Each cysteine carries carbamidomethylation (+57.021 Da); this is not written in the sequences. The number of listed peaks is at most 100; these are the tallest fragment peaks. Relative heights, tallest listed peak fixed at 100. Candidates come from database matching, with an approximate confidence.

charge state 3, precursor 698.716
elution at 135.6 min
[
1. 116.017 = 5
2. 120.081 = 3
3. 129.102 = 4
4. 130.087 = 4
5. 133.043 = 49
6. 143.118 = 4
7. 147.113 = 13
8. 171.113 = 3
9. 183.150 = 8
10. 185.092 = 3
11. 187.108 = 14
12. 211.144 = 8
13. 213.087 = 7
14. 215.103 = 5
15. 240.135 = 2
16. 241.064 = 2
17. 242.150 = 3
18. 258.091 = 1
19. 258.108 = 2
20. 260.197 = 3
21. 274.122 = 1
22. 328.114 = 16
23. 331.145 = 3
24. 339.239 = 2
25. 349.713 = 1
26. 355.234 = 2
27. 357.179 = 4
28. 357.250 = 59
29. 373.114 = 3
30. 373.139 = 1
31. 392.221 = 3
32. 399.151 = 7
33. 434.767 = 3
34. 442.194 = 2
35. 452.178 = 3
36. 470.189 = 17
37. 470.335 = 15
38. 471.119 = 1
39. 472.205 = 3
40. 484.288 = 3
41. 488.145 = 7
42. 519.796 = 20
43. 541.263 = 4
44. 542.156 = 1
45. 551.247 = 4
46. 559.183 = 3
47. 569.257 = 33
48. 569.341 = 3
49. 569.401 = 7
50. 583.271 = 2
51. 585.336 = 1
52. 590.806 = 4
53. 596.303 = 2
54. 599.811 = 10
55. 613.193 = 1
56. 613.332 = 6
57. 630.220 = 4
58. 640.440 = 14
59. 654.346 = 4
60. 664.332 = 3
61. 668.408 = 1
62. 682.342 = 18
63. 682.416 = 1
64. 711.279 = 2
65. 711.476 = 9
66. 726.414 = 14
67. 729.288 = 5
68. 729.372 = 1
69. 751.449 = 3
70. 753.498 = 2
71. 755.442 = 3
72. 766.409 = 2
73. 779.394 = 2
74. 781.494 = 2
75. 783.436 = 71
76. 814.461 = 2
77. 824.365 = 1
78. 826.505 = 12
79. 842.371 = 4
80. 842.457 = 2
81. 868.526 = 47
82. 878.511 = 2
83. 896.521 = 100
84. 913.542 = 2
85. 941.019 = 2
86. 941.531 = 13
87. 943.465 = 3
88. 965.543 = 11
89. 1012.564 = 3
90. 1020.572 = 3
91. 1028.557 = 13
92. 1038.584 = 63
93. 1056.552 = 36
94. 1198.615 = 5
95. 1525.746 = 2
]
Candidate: DVIRELGICPDDAAVIPIK (prob. 99%)
PTMs: only the fixed ones
Chemical formula: C92H156N24O29S
Cleavages seen: 16 of 18
Species: Homo sapiens
Observed mass: 2093.126 Da
Residues the ladder does not order: D1-V2, I3-R4
What each peak is: 147.113 -> y1, 260.197 -> y2, 357.250 -> y3, 470.335 -> y4, 569.401 -> y5, 640.440 -> y6, 711.476 -> y7, 826.505 -> y8, 941.531 -> y9, 1038.584 -> y10, 519.796 -> y10(2+), 1198.615 -> y11, 599.811 -> y11(2+), 215.103 -> b2, 484.288 -> b4, 613.332 -> b5, 726.414 -> b6, 783.436 -> b7, 392.221 -> b7(2+), 896.521 -> b8, 1056.552 -> b9, 1525.746 -> b14, 129.102 -> y1-18, 130.087 -> y1-17, 339.239 -> y3-18, 1020.572 -> y10-18, 590.806 -> y11-18(2+), 596.303 -> b5-17, 766.409 -> b7-17, 878.511 -> b8-18, 187.108 -> a2, 585.336 -> a5, 755.442 -> a7, 868.526 -> a8, 1028.557 -> a9, 143.118 -> internal-LG-28, 171.113 -> internal-LG, 183.150 -> internal-IP-28, 185.092 -> internal-PD-28, 211.144 -> internal-IP, 213.087 -> internal-PD, 242.150 -> internal-AAV, 258.091 -> internal-CP, 258.108 -> internal-DAA, 274.122 -> internal-IC, 328.114 -> internal-PDD, 331.145 -> internal-GIC, 355.234 -> internal-AAVI, 357.179 -> internal-DAAV, 373.139 -> internal-DDAA, 399.151 -> internal-PDDA, 470.189 -> internal-PDDAA, 488.145 -> internal-CPDD, 569.257 -> internal-PDDAAV, 133.043 -> Imm-C(cam)

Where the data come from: The sample was taken from Homo sapiens. The sample: material: stimulated saliva; extract: LysC and trypsin digest; method: nano-LC C18 reversed phase, Q Exactive HF, top12 DDA HCD. Ions fragmented via HCD.